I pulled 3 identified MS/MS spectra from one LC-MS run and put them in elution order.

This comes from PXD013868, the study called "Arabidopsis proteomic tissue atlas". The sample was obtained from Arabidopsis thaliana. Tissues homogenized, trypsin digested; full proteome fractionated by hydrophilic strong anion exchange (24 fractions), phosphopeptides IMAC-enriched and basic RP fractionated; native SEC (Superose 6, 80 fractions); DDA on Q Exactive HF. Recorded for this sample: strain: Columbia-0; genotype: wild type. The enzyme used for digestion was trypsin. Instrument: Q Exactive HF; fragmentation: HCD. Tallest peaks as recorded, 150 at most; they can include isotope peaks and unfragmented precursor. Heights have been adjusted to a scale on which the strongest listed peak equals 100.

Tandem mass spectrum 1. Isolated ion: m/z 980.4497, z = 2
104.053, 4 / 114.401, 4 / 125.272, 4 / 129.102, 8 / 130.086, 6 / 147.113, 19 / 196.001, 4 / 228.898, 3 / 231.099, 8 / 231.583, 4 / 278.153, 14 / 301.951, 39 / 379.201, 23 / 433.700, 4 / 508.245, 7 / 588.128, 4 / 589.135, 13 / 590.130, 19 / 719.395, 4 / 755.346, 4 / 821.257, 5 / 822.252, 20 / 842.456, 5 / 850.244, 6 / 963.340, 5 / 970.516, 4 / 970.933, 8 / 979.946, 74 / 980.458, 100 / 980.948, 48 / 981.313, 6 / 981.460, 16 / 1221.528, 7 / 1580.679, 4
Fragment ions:
| m/z | ion |
|---|---|
| 104.053 | imm M |
| 129.102 | y1-H2O |
| 130.086 | y1-NH3 |
| 147.113 | y1 |
| 278.153 | y2 |
| 379.201 | y3 |
| 508.245 | y4 |
| 970.933 | precursor-H2O 2+ |
| 979.946 | precursor 2+ |
| 1221.528 | b10 |
| 1580.679 | b13 |
Peptide matches:
  LSEQAERYDEMVETMK at M+1 | 90%

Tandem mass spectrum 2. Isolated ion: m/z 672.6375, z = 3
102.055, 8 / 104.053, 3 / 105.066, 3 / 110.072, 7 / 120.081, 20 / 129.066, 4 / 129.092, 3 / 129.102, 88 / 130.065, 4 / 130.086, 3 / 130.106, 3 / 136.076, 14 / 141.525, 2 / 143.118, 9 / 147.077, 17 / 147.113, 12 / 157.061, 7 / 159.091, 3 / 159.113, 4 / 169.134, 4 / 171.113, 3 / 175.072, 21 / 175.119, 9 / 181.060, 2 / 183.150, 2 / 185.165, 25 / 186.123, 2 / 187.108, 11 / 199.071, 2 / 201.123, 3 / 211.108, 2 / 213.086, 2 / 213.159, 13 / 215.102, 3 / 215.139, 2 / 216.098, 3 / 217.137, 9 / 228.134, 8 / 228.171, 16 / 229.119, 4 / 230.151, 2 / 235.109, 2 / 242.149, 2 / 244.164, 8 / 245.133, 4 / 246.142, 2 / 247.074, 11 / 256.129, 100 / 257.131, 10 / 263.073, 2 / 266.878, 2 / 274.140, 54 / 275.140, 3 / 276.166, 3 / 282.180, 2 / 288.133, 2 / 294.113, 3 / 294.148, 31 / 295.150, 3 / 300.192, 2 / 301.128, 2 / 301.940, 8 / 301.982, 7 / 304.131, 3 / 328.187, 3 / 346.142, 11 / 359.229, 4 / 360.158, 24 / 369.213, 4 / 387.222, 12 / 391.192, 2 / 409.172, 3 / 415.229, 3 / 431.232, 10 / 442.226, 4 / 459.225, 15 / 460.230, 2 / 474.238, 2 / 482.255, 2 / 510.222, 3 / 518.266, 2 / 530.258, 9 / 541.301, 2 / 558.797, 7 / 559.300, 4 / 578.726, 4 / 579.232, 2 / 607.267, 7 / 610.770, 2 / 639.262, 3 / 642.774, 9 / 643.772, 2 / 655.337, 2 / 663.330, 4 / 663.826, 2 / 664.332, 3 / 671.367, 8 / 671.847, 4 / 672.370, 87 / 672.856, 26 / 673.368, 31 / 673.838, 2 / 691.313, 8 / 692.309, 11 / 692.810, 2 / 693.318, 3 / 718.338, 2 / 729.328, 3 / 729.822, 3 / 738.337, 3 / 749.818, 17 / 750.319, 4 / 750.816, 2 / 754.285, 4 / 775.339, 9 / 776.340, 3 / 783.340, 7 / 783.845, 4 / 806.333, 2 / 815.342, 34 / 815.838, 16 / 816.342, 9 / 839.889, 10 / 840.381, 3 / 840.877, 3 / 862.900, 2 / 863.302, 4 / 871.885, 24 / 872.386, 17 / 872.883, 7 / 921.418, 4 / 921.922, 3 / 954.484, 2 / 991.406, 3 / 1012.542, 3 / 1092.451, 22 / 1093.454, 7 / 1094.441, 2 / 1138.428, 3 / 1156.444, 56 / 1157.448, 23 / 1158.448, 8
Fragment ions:
| m/z | ion |
|---|---|
| 102.055 | imm E |
| 104.053 | imm M |
| 129.102 | y1-H2O |
| 130.086 | y1-NH3 |
| 130.106 | y1-H2O isotope |
| 147.077 | a2 |
| 147.113 | y1 |
| 157.061 | b2-H2O |
| 159.091 | imm W |
| 159.113 | int SV-CO |
| 175.072 | b2 |
| 185.165 | int VL-CO |
| 187.108 | int SV |
| 213.159 | int VL |
| 215.102 | int DV |
| 217.137 | int LM-CO |
| 228.171 | int VK |
| 230.151 | y2-CH4SO |
| 245.133 | int LM |
| 246.142 | a3 |
| 247.074 | int MD |
| 256.129 | b3-H2O |
| 257.131 | b3-H2O isotope |
| 274.140 | b3 |
| 275.140 | b3 isotope |
| 282.180 | int SVL-H2O |
| 288.133 | int PW[Trp->Kynurenin] |
| 294.148 | y2 |
| 295.150 | y2 isotope |
| 300.192 | int SVL |
| 346.142 | int MDV |
| 359.229 | a4 |
| 360.158 | int LMD |
| 369.213 | b4-H2O |
| 387.222 | b4 |
| 409.172 | y3 |
| 431.232 | int SVLM |
| 459.225 | int VLMD |
| 460.230 | int VLMD isotope |
| 474.238 | int MDVK |
| 510.222 | y4 |
| 518.266 | b5 |
| 578.726 | y9 2+ |
| 579.232 | y9 2+ isotope |
| 610.770 | y10-CH4SO 2+ |
| 639.262 | y5 |
| 642.774 | y10 2+ |
| 692.309 | y11 2+ |
| 692.810 | y11 2+ isotope |
| 693.318 | y11 2+ 2nd isotope |
| 749.818 | y12 2+ |
| 750.319 | y12 2+ isotope |
| 750.816 | y12 2+ 2nd isotope |
| 754.285 | y6 |
| 783.340 | y13-CH4SO 2+ |
| 783.845 | y13-CH4SO 2+ isotope |
| 806.333 | y13-H2O 2+ |
| 815.342 | y13 2+ |
| 815.838 | y13 2+ isotope |
| 816.342 | y13 2+ 2nd isotope |
| 839.889 | y14-CH4SO 2+ |
| 871.885 | y14 2+ |
| 872.386 | y14 2+ isotope |
| 872.883 | y14 2+ 2nd isotope |
| 921.418 | y15 2+ |
| 921.922 | y15 2+ isotope |
| 1092.451 | y9-CH4SO |
| 1093.454 | y9-CH4SO isotope |
| 1138.428 | y9-H2O |
| 1156.444 | y9 |
| 1157.448 | y9 isotope |
| 1158.448 | y9 2nd isotope |
Peptide matches:
  SSVLMDVKPW[Trp->Kynurenin]DDETDM[Oxidation]K | 85%
  none of these | 15%

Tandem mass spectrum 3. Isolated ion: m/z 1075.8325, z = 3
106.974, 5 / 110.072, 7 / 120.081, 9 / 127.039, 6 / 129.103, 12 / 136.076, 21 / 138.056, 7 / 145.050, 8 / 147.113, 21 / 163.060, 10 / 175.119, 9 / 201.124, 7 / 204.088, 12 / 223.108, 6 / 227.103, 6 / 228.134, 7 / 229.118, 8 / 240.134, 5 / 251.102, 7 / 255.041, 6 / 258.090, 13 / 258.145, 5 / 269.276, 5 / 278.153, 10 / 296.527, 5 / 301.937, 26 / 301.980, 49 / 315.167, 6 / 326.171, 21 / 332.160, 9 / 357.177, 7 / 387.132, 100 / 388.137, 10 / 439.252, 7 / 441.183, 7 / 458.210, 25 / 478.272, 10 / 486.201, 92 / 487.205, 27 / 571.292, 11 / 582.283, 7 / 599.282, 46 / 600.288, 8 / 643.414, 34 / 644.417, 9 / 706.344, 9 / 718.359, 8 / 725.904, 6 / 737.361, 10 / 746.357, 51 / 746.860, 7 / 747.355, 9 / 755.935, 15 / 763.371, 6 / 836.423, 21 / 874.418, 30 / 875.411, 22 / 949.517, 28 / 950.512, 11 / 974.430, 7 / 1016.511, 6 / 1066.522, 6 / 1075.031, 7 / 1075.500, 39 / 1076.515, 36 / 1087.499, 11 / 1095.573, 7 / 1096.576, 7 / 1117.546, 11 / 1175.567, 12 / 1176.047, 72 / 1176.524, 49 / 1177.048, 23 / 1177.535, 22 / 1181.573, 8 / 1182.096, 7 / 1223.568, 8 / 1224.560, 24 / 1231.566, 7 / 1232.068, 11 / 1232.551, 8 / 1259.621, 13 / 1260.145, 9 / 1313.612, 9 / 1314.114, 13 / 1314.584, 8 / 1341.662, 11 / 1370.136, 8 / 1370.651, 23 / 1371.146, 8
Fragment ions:
| m/z | ion |
|---|---|
| 110.072 | imm H |
| 120.081 | imm F |
| 129.103 | y1-H2O |
| 136.076 | imm Y |
| 147.113 | y1 |
| 201.124 | int SI |
| 227.103 | int PE |
| 229.118 | int EV |
| 258.090 | b2 |
| 278.153 | y2 |
| 326.171 | int PEV |
| 387.132 | b3 |
| 388.137 | b3 isotope |
| 458.210 | a4 |
| 478.272 | y4 |
| 486.201 | b4 |
| 487.205 | b4 isotope |
| 571.292 | a5 |
| 599.282 | b5 |
| 600.288 | b5 isotope |
| 718.359 | a6 |
| 737.361 | y13-H2O 2+ |
| 746.357 | b6 |
| 747.355 | b6 isotope |
| 874.418 | b7 |
| 1075.500 | precursor 3+ |
| 1087.499 | y9 |
| 1176.047 | y21 2+ |
| 1224.560 | y10 |
| 1231.566 | y22-NH3 2+ |
| 1232.068 | y22-NH3 2+ isotope |
| 1313.612 | y23 2+ |
| 1314.114 | y23 2+ isotope |
| 1341.662 | b12-H2O |
| 1370.136 | y24 2+ |
Peptide matches:
  C[Carbamidomethyl]PEVLFQPSMIGMENPGIHETTYN[Deamidated]SIMK at M+1 | 90%